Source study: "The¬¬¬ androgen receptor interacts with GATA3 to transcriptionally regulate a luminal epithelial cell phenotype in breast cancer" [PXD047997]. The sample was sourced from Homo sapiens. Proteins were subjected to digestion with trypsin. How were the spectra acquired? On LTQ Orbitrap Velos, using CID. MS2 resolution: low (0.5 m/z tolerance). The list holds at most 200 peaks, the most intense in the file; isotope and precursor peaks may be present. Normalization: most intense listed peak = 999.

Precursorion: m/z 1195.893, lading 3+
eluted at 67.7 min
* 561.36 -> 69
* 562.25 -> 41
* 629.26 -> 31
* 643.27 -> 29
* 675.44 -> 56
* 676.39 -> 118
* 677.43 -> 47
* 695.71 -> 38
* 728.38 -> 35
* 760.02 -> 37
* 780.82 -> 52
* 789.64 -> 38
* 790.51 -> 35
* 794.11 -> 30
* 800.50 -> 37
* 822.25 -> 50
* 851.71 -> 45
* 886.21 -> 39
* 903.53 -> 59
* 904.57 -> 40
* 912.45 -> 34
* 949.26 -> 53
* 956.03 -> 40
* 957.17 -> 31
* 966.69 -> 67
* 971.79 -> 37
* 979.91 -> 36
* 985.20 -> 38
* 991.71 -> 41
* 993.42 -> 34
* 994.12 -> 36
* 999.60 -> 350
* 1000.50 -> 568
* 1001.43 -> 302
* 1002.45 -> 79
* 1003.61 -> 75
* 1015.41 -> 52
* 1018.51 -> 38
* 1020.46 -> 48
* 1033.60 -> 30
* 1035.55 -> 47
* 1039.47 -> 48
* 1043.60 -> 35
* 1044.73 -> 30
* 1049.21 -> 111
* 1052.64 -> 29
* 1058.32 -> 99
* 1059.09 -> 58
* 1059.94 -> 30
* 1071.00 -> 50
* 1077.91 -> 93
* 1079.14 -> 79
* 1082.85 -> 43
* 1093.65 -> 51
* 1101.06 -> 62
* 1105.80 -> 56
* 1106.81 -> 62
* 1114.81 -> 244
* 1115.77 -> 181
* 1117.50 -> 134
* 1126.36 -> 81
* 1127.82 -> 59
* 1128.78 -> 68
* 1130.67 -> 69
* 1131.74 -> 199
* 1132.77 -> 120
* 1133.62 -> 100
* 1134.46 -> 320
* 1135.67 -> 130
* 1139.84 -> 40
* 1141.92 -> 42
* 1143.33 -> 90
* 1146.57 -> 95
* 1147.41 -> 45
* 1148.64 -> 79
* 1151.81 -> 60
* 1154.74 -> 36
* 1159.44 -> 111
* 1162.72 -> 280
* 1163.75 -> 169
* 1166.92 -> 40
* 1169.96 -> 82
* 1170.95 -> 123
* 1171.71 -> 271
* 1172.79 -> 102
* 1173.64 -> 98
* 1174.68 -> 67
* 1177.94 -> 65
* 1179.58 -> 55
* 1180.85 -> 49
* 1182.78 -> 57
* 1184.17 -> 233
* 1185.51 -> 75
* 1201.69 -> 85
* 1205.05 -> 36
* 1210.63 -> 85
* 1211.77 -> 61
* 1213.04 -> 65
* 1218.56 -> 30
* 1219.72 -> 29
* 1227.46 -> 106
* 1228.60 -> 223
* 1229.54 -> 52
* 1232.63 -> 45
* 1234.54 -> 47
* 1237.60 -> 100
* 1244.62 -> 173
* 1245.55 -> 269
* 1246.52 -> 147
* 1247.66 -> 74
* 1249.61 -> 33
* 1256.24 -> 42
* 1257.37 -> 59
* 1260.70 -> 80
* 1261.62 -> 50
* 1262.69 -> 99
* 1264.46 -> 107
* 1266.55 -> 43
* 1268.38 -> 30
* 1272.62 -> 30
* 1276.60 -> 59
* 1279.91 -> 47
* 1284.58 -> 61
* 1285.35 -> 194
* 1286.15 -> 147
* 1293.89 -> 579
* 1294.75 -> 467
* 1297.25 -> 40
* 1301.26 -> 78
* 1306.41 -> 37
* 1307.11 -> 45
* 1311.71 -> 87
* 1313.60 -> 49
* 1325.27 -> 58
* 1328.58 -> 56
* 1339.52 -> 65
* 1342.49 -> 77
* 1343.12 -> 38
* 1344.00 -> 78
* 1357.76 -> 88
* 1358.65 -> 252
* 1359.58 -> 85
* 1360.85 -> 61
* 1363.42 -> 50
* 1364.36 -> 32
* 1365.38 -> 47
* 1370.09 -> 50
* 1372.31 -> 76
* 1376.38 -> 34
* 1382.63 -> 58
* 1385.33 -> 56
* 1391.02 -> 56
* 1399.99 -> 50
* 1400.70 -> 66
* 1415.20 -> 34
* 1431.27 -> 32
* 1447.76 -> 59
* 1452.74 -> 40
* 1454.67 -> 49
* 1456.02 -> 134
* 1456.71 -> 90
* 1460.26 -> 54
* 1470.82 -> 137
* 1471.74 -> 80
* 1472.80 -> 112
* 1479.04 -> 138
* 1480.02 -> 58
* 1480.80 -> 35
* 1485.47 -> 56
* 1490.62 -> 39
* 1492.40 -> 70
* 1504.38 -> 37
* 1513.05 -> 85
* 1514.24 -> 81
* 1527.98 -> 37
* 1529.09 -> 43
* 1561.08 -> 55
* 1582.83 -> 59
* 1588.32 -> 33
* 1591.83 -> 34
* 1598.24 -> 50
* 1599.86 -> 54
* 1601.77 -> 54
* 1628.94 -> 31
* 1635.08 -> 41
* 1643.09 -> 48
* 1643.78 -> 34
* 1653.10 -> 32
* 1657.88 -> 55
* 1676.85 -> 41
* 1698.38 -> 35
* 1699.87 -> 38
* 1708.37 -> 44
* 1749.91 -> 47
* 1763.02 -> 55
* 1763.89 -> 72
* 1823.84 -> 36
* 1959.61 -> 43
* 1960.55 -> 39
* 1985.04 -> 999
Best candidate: ADAQQN(deam)KFNKDQQSAFYEILNMPNLN(deam)EEQR
Reliability: 0.10
Also possible: ADAQ(deam)QNKFNKDQQSAFYEILNMPNLN(deam)EEQR - 0.05; ADAQQN(deam)KFNKDQQSAFYEILN(deam)MPNLNEEQR - 0.05; ADAQQ(deam)NKFNKDQQSAFYEILNMPNLN(deam)EEQR - 0.05
Observed mass: 3584.657 Da
Peaks accounted for (top candidate): 1293.89 = b22^2 | 1000.50 = y8 | 1001.43 = y8 13C | 1245.55 = y10 | 1358.65 = y11 | 1114.81 = b19^2 | 1131.74 = y9 | 1244.62 = b11-NH3 | 1246.52 = y10 13C | 1479.04 = y24^2 | 1456.02 = b25^2 | 1170.95 = b20^2 | 1132.77 = y9 13C | 676.39 = y5 | 1049.21 = b18-H2O^2 | 1227.46 = y10-H2O | 1058.32 = b18^2 | 1146.57 = b10 | 1513.05 = b26^2 | 1359.58 = y11 13C | 1763.89 = y14 | 561.36 = y4 | 677.43 = y5 13C | 1147.41 = b10 13C | 1018.51 = b9 | 629.26 = b6